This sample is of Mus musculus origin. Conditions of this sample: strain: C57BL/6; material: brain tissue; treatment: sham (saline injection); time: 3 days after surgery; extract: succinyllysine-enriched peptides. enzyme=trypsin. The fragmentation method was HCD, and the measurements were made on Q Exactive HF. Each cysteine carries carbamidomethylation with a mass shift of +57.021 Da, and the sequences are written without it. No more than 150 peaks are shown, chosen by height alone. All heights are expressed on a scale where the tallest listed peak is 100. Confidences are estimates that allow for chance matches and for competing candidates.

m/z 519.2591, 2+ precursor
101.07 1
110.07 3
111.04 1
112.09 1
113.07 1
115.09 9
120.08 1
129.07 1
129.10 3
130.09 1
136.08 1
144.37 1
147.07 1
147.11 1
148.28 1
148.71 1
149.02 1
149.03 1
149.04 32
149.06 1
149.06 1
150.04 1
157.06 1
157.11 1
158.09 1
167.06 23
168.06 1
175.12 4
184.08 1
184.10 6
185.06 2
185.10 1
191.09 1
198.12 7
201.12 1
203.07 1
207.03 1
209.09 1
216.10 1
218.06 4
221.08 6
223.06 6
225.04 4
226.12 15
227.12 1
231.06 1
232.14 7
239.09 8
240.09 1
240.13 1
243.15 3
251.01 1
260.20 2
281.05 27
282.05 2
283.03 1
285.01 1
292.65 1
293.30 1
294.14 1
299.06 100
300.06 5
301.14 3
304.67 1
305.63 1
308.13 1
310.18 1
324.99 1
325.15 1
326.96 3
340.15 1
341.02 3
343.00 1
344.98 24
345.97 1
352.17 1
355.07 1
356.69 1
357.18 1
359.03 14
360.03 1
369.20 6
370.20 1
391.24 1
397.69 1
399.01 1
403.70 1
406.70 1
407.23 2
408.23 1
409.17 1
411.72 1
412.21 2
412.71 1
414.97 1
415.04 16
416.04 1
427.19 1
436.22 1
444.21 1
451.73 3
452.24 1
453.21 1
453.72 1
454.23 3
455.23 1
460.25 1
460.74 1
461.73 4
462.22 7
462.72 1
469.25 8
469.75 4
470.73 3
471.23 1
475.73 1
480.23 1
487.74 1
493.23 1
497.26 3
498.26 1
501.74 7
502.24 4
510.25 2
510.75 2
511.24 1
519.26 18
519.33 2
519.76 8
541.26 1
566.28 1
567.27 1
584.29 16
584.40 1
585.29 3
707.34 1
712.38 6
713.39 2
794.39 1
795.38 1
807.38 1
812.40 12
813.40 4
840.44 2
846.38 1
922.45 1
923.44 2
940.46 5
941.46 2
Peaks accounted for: y_1 at 175.12, y_2 at 232.14, y_3 at 369.20, y_4 at 497.26, y_5 at 584.29, y_5 2+ at 292.65, y_6 at 812.40, y_6 2+ at 406.70, y_7 at 940.46, y_7 2+ at 470.73, b_2 at 226.12, b_3 at 454.23, b_4 at 541.26, b_6 2+ at 403.70, y_1-H2O at 157.11, y_1-NH3 at 158.09, y_3-NH3 at 352.17, y_4-NH3 at 480.23, y_5-H2O at 566.28, y_5-NH3 at 567.27, y_6-H2O at 794.39, y_6-NH3 at 795.38, y_7-H2O at 922.45, y_7-H2O 2+ at 461.73, y_7-NH3 2+ at 462.22, b_2-NH3 at 209.09, b_3-H2O at 436.22, a_2 at 198.12, prec-H2O 2+ at 510.25, prec-NH3 2+ at 510.75, prec 2+ at 519.26, internal-QK[Succinyl]S at 444.21, imm(Q) at 101.07, imm(H) at 110.07, imm(R-NH3) at 112.09, b_2 isotope at 227.12, y_3 isotope at 370.20, b_3 isotope at 455.23, y_7-NH3 2+ isotope at 462.72, y_7 2+ isotope at 471.23, y_4 isotope at 498.26, prec 2+ isotope at 519.76, y_5 isotope at 585.29, y_6 isotope at 813.40, y_7 isotope at 941.46
Interpretation: PQK[Succinyl]SQHGR, strong
Mods: succinylation on K3; Matched intensity: 28%; Backbone bonds with an ion: 7 of 7; Protein: Myelin basic protein (Mbp, P04370); Termini: one end was not made by the enzyme; Residues the ladder does not order: none